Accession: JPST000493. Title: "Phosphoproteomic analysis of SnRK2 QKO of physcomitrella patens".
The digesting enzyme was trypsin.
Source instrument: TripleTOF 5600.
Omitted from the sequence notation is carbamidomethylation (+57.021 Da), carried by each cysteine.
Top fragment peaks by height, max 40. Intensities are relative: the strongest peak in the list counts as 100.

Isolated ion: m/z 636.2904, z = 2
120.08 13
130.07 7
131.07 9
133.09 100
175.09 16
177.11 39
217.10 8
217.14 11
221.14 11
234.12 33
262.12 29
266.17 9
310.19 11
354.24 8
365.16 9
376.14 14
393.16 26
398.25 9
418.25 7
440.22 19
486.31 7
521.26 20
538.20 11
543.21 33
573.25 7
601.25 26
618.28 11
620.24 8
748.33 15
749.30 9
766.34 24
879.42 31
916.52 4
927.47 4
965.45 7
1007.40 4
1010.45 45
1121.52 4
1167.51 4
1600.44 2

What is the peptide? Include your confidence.
NFMIQGGDFDK
Reliability: 0.99
Alternative assignments: -

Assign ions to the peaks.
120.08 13 immonium F
130.07 7 unassigned
131.07 9 unassigned
133.09 100 unassigned
175.09 16 unassigned
177.11 39 unassigned
217.10 8 unassigned
217.14 11 unassigned
221.14 11 unassigned
234.12 33 a2
262.12 29 b2
266.17 9 unassigned
310.19 11 unassigned
354.24 8 unassigned
365.16 9 a3
376.14 14 b3-NH3
393.16 26 b3
398.25 9 unassigned
418.25 7 unassigned
440.22 19 y8^2+
486.31 7 unassigned
521.26 20 unassigned
538.20 11 unassigned
543.21 33 unassigned
573.25 7 unassigned
601.25 26 unassigned
618.28 11 unassigned
620.24 8 unassigned
748.33 15 b7
749.30 9 y7-NH3
766.34 24 y7
879.42 31 y8
916.52 4 unassigned
927.47 4 unassigned
965.45 7 unassigned
1007.40 4 unassigned
1010.45 45 b9
1121.52 4 unassigned
1167.51 4 unassigned
1600.44 2 unassigned

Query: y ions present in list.
y7 and y8.